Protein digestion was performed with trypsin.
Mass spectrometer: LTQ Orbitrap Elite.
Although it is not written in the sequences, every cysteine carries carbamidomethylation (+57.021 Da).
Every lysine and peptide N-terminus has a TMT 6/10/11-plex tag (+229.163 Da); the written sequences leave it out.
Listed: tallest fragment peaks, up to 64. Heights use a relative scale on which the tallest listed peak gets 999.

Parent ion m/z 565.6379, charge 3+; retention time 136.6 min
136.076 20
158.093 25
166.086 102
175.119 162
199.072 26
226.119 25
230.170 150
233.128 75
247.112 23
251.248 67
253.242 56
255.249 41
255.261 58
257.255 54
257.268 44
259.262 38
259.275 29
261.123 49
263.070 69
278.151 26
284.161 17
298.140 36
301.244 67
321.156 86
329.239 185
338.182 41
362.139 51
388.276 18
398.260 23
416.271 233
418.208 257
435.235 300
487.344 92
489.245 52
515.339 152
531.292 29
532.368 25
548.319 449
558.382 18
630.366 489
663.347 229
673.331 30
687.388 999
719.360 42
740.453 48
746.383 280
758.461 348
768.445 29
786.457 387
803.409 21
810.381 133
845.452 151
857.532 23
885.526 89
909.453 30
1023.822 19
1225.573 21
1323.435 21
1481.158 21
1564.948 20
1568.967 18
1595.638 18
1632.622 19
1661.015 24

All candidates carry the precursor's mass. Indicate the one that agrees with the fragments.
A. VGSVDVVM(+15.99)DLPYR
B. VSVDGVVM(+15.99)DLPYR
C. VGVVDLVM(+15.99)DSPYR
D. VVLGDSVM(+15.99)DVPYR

B, which is VSVDGVVM(+15.99)DLPYR.

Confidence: 99%
Assigned peaks:
mz,ion
175.12,y1
338.18,y2
435.24,y3
548.32,y4
663.35,y5
810.38,y6
909.45,y7
329.24,b1
416.27,b2
515.34,b3
630.37,b4
687.39,b5
786.46,b6
885.53,b7
158.09,y1-NH3
321.16,y2-NH3
418.21,y3-NH3
531.29,y4-NH3
746.38,y6-CH4SO
845.45,y7-CH4SO
398.26,b2-H2O
768.45,b6-H2O
301.24,a1
388.28,a2
487.34,a3
758.46,a6
857.53,a7
233.13,PY-CO internal
247.11,VM(+15.99) internal
261.12,PY internal
263.07,M(+15.99)D internal
362.14,VM(+15.99)D internal
136.08,immonium Y
230.17,tag ion